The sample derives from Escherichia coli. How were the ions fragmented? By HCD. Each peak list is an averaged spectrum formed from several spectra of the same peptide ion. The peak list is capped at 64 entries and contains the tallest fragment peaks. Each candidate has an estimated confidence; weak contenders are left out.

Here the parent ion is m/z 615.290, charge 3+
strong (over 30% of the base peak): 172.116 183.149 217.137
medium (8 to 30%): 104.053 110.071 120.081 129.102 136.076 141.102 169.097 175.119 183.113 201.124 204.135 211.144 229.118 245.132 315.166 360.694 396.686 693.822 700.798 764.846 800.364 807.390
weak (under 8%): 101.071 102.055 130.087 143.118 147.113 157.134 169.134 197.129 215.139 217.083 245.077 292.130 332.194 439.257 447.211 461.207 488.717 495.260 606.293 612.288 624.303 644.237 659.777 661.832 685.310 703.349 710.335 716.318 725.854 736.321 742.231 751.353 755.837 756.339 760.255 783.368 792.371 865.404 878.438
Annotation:
mz,ion
147.113,y1
204.135,y2
332.194,y3
495.260,y4
659.777,y11++
716.318,y12++
764.846,y13++
800.364,y14++
245.132,b2
129.102,y1-H2O
130.087,y1-NH3
315.166,y3-NH3
644.237,y5-H2O
760.255,y6-NH3
755.837,y13-H2O++
756.339,y13-NH3++
217.137,a2
439.257,int. PILD
101.071,Imm-Q
102.055,Imm-E
104.053,Imm-M
136.076,Imm-Y
Call: MIAPILDEIADEYQGK + a potassium ion in place of a proton (+37.956 Da) (site open) - firm, 99%
From protein: Thioredoxin 1 (trxA, P0AA25)
Protein's organism: Escherichia coli